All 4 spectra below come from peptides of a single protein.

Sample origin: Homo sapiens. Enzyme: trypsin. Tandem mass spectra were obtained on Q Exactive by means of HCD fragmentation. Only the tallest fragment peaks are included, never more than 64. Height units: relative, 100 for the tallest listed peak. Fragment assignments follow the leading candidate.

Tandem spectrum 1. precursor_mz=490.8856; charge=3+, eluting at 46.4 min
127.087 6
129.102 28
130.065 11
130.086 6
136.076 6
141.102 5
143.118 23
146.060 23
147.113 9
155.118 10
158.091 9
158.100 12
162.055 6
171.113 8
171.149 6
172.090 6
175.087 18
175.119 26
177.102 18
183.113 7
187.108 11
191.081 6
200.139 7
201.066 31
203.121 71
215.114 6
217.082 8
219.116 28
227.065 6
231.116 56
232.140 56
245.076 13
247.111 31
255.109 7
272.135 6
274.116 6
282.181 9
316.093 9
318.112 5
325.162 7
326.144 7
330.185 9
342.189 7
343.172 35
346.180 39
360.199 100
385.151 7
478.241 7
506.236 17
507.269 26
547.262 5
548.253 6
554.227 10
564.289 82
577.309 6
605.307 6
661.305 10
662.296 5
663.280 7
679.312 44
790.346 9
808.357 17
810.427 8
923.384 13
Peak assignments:
y1-NH3 158.091
y3-NH3++ 172.090
y1 175.119
b2-CH4SO 183.113
y2-NH3 215.114
internal DE-CO 217.082
a2 219.116
internal DE-H2O 227.065
y2 232.140
internal DE 245.076
b2 247.111
b3-CH4SO 282.181
y3-H2O 342.189
y3-NH3 343.172
b3 346.180
y3 360.199
y4 507.269
y5-NH3 547.262
b4 548.253
y9-H2O++ 554.227
y5 564.289
y6-H2O 661.305
y11++ 662.296
b5 663.280
y6 679.312
y7-H2O 790.346
y7 808.357
y8 923.384
ID: M(+15.99)VVW(+15.99)DEDGFQGR
Posterior probability: 0.90
Alternative assignments: none

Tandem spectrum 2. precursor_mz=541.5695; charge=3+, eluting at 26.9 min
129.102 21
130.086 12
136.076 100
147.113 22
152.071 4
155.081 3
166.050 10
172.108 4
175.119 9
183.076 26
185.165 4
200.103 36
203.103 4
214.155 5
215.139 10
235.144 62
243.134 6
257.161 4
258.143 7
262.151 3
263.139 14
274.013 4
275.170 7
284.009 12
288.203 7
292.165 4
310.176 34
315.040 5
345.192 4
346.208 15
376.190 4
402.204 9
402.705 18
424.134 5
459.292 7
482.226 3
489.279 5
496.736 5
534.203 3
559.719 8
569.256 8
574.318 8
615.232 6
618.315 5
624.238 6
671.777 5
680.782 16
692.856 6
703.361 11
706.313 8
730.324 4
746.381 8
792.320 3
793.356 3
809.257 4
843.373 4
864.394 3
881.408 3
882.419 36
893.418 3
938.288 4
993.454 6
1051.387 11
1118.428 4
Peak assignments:
y1-H2O 129.102
y1-NH3 130.086
Imm-Y 136.076
y1 147.113
internal LE-CO 215.139
a2 235.144
internal LE 243.134
b2 263.139
y2-H2O 292.165
y2 310.176
y4 482.226
y9++ 559.719
y5 569.256
y10-H2O++ 615.232
y10++ 624.238
y11-H2O++ 671.777
y11++ 680.782
y6 706.313
y7 843.373
y9 1118.428
ID: YVLEC(+57.02)DHHSGDYK
Posterior probability: 0.99
Alternative assignments: none

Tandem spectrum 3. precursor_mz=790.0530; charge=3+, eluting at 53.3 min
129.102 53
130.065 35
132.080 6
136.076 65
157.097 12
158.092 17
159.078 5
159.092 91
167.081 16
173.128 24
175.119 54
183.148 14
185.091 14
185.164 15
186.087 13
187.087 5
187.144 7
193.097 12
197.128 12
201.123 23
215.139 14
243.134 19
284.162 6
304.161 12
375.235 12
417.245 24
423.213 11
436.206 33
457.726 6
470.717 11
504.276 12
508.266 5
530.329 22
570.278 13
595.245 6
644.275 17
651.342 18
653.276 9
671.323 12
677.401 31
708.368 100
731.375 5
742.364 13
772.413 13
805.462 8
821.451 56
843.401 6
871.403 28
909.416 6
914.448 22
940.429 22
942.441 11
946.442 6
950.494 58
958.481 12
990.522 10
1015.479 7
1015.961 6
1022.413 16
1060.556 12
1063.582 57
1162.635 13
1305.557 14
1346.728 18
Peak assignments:
internal PS-CO 157.097
y1-NH3 158.092
internal PS-H2O 167.081
internal TV-CO 173.128
y1 175.119
internal PS 185.091
internal TV 201.123
internal LE-CO 215.139
internal LE 243.134
internal PSV 284.162
y3 375.235
b3 423.213
b7++ 436.206
y4 504.276
b4 570.278
b11-H2O++ 644.275
y5 651.342
b11++ 653.276
b5 671.323
y6 708.368
b6 742.364
y7 821.451
b7 871.403
y8 950.494
b8 1022.413
y9 1063.582
y10 1162.635
b11 1305.557
y12 1346.728
ID: RHEFTAEC(+47.98)PSVLELGFETVR
Posterior probability: 0.90
Alternative assignments: none

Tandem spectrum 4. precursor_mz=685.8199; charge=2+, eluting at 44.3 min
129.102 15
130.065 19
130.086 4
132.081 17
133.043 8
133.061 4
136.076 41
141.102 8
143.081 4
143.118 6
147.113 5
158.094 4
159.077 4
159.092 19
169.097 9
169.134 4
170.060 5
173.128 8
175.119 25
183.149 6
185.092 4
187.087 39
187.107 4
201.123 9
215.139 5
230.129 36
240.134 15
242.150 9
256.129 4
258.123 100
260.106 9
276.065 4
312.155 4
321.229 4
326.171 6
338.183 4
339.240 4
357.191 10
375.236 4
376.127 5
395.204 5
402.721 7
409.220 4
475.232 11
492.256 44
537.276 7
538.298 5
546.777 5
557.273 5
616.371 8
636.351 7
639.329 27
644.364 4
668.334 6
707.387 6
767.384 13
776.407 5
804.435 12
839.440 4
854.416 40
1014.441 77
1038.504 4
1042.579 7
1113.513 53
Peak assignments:
Imm-C(cam) 133.043
Imm-Y 136.076
y1-NH3 158.094
Imm-W 159.092
y1 175.119
a2 230.129
b2 258.123
internal VC(+57.02) 260.106
y2 338.183
b3 357.191
internal C(+57.02)SQ 376.127
y3 395.204
y4-NH3 475.232
y4 492.256
y5 639.329
y6 767.384
y7 854.416
y8 1014.441
y9 1113.513
ID: AWVC(+57.02)SQFPGYR
Posterior probability: 0.99
Alternative assignments: none

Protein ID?
Beta-crystallin A4 (CRYBA4, P53673).

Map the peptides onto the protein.
MVVWDEDGFQGR (14-25), RHEFTAECPSVLELGFETVR (26-45), AWVCSQFPGYR (148-158), YVLECDHHSGDYK (162-174).

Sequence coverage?
56 of the 196 residues, or 29%.